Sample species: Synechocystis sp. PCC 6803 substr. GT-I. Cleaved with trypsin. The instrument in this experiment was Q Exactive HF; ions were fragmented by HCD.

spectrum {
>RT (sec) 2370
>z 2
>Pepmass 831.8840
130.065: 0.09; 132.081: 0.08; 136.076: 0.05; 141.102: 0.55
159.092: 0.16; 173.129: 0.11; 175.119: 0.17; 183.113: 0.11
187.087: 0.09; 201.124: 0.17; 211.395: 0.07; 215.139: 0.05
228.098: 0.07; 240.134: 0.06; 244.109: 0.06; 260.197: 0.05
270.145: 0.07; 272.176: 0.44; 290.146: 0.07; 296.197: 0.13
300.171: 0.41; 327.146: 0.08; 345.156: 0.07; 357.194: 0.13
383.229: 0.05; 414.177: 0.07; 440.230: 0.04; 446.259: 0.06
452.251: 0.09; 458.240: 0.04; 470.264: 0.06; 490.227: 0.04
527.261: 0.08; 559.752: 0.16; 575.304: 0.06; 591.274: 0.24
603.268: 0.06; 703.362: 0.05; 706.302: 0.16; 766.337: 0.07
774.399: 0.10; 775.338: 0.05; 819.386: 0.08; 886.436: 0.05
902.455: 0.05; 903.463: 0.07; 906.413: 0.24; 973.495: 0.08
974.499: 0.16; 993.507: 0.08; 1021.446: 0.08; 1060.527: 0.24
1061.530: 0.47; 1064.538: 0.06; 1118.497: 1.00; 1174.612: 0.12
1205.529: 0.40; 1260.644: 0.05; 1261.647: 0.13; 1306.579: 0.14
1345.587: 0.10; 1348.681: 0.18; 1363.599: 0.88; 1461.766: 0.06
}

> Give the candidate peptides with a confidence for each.
IWGTSPDSIDTAEDR
Certainty: very high, 99%
Alternatives: none

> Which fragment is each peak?
1118.50 [y10], 1363.60 [y13], 272.18 [a2], 300.17 [b2], 1205.53 [y11], 591.27 [y5], 906.41 [y8], 175.12 [y1], 159.09 [Imm-W], 706.30 [y6], 559.75 [y10++], 1306.58 [y12], 357.19 [b3], 1345.59 [y13-H2O], 819.39 [y7], 1021.45 [y9], 327.15 [int WGT-H2O], 527.26 [b5-H2O], 290.15 [y2], 766.34 [y14-H2O++], 345.16 [int WGT], 244.11 [int WG], 603.27 [y11++], 775.34 [y14++], 490.23 [y4], 458.24 [b4], 440.23 [b4-H2O]
Likely interfering peptide: VTLSSISAQAQEGELK, 2+, precursor 830.94. Ions: 201.12 [b2], 260.20 [y2], 446.26 [y4], 575.30 [y5], 703.36 [y6], 774.40 [y7], 902.46 [y8], 973.50 [y9], 1060.53 [y10], 1260.64 [y12]